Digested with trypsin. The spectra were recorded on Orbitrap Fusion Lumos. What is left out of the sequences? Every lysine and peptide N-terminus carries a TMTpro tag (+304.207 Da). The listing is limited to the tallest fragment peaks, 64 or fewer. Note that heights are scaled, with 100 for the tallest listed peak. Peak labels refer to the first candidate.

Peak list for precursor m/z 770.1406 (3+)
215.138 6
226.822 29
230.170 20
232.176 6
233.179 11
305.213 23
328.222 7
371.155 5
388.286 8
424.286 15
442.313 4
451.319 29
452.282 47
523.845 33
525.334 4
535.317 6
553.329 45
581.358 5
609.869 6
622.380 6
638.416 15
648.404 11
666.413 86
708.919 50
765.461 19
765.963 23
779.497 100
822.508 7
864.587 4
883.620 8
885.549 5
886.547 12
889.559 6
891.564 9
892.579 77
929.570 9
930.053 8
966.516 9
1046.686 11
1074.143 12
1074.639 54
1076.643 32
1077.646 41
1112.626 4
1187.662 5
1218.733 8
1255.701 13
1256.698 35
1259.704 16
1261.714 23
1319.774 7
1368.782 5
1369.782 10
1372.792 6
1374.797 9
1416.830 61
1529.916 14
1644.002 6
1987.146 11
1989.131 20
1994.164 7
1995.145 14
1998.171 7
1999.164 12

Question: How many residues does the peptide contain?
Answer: 12 residues.

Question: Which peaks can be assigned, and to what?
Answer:
m/z 451.319: y1 +K
m/z 883.620: y2 +K
m/z 442.313: y2++
m/z 1046.686: y3 +Y
m/z 523.845: y3++
m/z 581.358: y4++ +D
m/z 1218.733: y5 +G
m/z 609.869: y5++
m/z 1319.774: y6 +T
m/z 1416.830: y7 +P
m/z 708.919: y7++
m/z 1529.916: y8 +L
m/z 765.461: y8++
m/z 452.282: b1 +F
m/z 553.329: b2 +T
m/z 666.413: b3 +L
m/z 779.497: b4 +I
m/z 892.579: b5 +L
m/z 535.317: b2-H2O
m/z 648.404: b3-H2O
m/z 424.286: a1
m/z 525.334: a2
m/z 638.416: a3
m/z 864.587: a5
m/z 215.138: int TL
m/z 328.222: int TLI
m/z 371.155: int PTGD
m/z 966.516: int PTGDYK
m/z 305.213: tag ion
m/z 765.963: y8++ M+1

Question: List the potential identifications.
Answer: FTLILPTGDYKK
Match confidence: firm, 99%

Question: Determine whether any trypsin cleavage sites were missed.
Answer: The missed-cleavage count is 1, with no cut after K11.

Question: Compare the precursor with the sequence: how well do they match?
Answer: -1.0 ppm, based on a calculated m/z of 770.1414.

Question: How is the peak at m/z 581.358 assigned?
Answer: The signal at m/z 581.358 corresponds to y4++, namely the last 4 residues (DYKK), charge 2+.

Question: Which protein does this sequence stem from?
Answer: Transporter (Bd0260, Q6MR39), residues 116 to 127.